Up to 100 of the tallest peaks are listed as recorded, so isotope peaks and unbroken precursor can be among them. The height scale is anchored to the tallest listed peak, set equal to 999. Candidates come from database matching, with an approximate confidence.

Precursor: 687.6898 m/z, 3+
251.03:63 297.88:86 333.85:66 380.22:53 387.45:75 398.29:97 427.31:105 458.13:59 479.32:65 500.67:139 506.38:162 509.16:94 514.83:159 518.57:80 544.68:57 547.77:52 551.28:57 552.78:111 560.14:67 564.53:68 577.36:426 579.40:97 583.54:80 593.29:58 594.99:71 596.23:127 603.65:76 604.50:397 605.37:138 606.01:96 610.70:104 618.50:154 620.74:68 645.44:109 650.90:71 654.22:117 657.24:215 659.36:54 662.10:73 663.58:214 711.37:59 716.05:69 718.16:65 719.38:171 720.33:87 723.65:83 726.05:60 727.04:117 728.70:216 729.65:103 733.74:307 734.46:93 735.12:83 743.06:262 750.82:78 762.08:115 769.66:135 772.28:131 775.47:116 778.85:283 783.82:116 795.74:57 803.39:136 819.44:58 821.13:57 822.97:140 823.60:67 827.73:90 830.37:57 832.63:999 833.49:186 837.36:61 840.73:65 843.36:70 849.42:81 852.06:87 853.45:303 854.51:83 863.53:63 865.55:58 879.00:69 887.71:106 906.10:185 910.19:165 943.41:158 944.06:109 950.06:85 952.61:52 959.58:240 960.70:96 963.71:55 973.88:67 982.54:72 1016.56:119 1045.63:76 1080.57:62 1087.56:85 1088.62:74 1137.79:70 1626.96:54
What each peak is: 506.38 -> y3 | 577.36 -> y4 | 853.45 -> y6 | 427.31 -> y6^2 | 1016.56 -> y7 | 1087.56 -> y8 | 783.82 -> y12^2 | 832.63 -> y13^2 | 910.19 -> y15^2 | 659.36 -> b6 | 1045.63 -> b10 | 604.50 -> b11^2 | 743.06 -> b13^2 | 778.85 -> b14^2 | 887.71 -> b15^2 | 944.06 -> b16^2 | 380.22 -> b4-NH3 | 733.74 -> b13-H2O^2 | 769.66 -> b14-H2O^2 | 854.51 -> y6 isotope | 1088.62 -> y8 isotope
Suggested sequence: NKPGVYTDVAYYLAW[Dioxidation]IR (confidence 0.90)
Modified residues: dioxidation on W15 | Molecular formula: C97H141N23O27 | Intensity explained: 37% | Backbone bonds with an ion: 11 of 16 | Taxon: Homo sapiens | Neutral mass: 2060.048 Da | Order not fixed by the main ion series: N1-K2, P3-G4, T7-V9, Y12-L13

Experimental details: The sample material stems from Homo sapiens. Sample conditions: material: blood plasma, immunodepleted of 14 abundant proteins. Proteolysis: trypsin. The instrument was LTQ Orbitrap Elite, and the fragmentation method was CID. Fragments were measured at unit resolution, so match them within 0.5 m/z.